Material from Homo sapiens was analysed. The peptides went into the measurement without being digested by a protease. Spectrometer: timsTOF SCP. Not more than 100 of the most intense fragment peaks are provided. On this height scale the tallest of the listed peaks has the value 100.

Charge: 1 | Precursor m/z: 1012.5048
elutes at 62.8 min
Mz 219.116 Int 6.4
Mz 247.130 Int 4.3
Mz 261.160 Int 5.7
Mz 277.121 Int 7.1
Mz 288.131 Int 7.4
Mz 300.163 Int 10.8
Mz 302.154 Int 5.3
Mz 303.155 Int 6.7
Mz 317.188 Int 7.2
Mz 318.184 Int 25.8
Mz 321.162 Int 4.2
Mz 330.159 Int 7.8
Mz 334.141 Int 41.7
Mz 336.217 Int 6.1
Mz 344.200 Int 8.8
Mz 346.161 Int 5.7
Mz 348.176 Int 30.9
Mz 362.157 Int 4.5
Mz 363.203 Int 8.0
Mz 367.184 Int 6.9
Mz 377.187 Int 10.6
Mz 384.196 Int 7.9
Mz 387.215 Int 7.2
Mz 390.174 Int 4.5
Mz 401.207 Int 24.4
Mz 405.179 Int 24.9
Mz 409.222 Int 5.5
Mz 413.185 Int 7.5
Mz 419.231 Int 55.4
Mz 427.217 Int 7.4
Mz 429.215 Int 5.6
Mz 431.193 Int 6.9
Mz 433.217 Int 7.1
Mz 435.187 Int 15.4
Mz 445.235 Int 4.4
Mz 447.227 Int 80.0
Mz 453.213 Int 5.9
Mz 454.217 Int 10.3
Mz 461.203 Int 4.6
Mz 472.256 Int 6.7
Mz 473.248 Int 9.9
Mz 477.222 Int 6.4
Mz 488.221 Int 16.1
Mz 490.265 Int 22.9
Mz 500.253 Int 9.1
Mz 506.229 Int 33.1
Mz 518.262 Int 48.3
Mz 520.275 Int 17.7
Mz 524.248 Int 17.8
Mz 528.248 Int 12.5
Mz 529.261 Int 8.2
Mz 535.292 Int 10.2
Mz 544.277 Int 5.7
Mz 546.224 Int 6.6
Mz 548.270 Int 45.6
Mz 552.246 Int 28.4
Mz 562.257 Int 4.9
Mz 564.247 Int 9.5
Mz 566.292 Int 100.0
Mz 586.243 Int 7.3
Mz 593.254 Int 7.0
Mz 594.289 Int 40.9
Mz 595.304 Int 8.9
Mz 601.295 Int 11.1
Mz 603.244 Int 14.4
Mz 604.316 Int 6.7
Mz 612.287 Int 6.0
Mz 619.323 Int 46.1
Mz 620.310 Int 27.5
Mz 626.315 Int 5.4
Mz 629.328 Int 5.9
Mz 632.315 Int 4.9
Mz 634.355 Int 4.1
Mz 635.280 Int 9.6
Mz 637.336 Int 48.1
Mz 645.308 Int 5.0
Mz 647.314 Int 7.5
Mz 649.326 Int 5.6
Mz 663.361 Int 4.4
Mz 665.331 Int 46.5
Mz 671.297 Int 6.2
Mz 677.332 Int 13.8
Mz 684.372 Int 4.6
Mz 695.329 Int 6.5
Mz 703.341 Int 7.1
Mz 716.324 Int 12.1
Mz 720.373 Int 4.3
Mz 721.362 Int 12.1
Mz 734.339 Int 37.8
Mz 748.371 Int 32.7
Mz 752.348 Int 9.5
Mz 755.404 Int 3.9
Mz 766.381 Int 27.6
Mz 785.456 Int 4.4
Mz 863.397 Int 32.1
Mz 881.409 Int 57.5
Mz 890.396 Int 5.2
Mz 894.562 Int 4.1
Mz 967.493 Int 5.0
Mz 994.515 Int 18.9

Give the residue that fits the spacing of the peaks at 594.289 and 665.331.
Spacing 71.042 -> alanine (A), residue mass 71.037.

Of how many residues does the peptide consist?
It has 9 residues.

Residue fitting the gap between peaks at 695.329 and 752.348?
A gap of 57.019 fits glycine (G), residue mass 57.021.

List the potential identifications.
#1 FLGEFATDI | 0.99

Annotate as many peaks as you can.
{"internal FA": 219.116, "y2+": 247.130, "b2+": 261.160, "internal EF": 277.121, "b3+": 318.184, "internal GEF": 334.141, "y3+": 348.176, "y4-H2O+": 401.207, "internal GEFA": 405.179, "a4+": 419.231, "b4-H2O+": 429.215, "internal FATD": 435.187, "b4+": 447.227, "y5-H2O+": 548.270, "y5+": 566.292, "b5+": 594.289, "a6+": 637.336, "b6-H2O+": 647.314, "b6+": 665.331, "y6+": 695.329, "y7-H2O+": 734.339, "b7-H2O+": 748.371, "y7+": 752.348, "b7+": 766.381, "b8-H2O+": 863.397, "b8+": 881.409}

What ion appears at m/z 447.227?
The ion b4+ accounts for m/z 447.227: the first 4 residues (FLGE), charge 1+.

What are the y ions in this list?
y2, y3, y5, y6 and y7.